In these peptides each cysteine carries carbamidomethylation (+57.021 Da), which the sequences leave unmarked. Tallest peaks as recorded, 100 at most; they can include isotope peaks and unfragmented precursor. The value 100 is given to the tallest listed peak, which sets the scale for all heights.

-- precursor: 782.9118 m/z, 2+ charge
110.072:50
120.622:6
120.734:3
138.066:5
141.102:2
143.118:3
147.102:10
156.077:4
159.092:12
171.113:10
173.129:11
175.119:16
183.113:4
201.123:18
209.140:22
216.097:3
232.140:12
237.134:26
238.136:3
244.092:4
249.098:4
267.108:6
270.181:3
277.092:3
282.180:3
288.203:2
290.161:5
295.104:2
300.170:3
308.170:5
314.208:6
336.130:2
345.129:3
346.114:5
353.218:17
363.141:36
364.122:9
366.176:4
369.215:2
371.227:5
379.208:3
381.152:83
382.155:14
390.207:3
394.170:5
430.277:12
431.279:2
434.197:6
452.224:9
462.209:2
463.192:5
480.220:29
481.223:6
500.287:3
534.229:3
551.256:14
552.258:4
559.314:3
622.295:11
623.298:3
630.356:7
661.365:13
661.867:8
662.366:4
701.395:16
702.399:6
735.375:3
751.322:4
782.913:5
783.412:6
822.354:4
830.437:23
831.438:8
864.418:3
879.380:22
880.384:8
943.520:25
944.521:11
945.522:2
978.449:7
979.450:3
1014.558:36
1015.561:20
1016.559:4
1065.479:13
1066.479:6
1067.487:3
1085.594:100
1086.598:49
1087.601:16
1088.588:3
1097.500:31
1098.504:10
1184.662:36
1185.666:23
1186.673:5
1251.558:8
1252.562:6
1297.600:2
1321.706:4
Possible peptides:
* NEHVAALEAAEAALR, confident
Theoretical neutral mass: 1563.8005 Da
Share of listed intensity explained: 73%
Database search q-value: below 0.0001
Protein: Uncharacterized protein (CHLRE_12g531800v5, A8IVW2)
Neutral mass: 1563.809 Da
Labelled peaks: [(110.072, "immonium H"), (143.118, "int VA-CO"), (171.113, "int VA"), (175.119, "y1"), (209.140, "int HV-CO"), (216.097, "a2"), (237.134, "int HV"), (238.136, "int HV isotope"), (244.092, "b2"), (249.098, "int EH-H2O"), (267.108, "int EH"), (288.203, "y2"), (308.170, "int HVA"), (363.141, "b3-H2O"), (364.122, "b3-NH3"), (366.176, "int EHV"), (379.208, "int HVAA"), (381.152, "b3"), (382.155, "b3 isotope"), (430.277, "y4"), (431.279, "y4 isotope"), (452.224, "a4"), (462.209, "b4-H2O"), (463.192, "b4-NH3"), (480.220, "b4"), (481.223, "b4 isotope"), (534.229, "b5-NH3"), (551.256, "b5"), (552.258, "b5 isotope"), (559.314, "y5"), (622.295, "b6"), (623.298, "b6 isotope"), (630.356, "y6"), (661.365, "y13++"), (661.867, "y13++ isotope"), (662.366, "y13++ 2nd isotope"), (701.395, "y7"), (702.399, "y7 isotope"), (735.375, "b7"), (830.437, "y8"), (831.438, "y8 isotope"), (864.418, "b8"), (943.520, "y9"), (944.521, "y9 isotope"), (945.522, "y9 2nd isotope"), (1014.558, "y10"), (1015.561, "y10 isotope"), (1016.559, "y10 2nd isotope"), (1085.594, "y11"), (1086.598, "y11 isotope"), (1087.601, "y11 2nd isotope"), (1184.662, "y12"), (1185.666, "y12 isotope"), (1186.673, "y12 2nd isotope")]

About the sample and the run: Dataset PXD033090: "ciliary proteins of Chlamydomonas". The sample was taken from Chlamydomonas reinhardtii. Sample details: strain: 21gr (CC-1690, mt+); genotype: wild type; material: cilia. Protease for the digest: trypsin. Spectra from Q Exactive HF, fragmentation method HCD.